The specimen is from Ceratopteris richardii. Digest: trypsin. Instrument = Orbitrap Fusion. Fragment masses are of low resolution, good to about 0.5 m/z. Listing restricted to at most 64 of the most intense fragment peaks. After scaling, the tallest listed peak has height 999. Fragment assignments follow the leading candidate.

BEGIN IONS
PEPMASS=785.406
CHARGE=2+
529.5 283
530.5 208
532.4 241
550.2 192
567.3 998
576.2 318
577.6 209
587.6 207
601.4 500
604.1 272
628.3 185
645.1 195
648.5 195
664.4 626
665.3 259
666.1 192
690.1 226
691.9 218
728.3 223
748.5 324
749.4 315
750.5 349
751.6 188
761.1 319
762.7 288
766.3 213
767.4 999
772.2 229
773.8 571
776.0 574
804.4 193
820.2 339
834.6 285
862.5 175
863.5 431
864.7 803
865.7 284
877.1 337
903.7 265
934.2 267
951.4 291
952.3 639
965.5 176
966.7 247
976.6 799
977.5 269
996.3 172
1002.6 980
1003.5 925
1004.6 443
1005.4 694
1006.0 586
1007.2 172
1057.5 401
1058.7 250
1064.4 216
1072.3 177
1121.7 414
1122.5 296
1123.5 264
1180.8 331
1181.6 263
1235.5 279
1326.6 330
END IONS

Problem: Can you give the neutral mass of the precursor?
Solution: 1568.797 Da, obtained as 2 × (m/z − 1.00728).

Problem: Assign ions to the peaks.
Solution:
601.4  y5
748.5  y6 +F
863.5  y7 +D
976.6  y8 +L
1180.8  y10 +GF
664.4  y11^2+ +M[+15.9949]
1326.6  b11
576.2  b5-18
804.4  b7-18
951.4  b8-18
977.5  y8 isotope

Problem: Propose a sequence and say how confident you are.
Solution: EIM[+15.9949]GFLDFPFLPK - 99%

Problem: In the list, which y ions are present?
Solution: y5, y6, y7, y8, y10 and y11.

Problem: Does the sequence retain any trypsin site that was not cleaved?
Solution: None present.

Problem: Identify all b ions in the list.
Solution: b11.

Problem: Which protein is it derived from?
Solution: Flavin-containing monooxygenase (KP509_34G032600, A0A8T2QIM5), residues 115 to 127.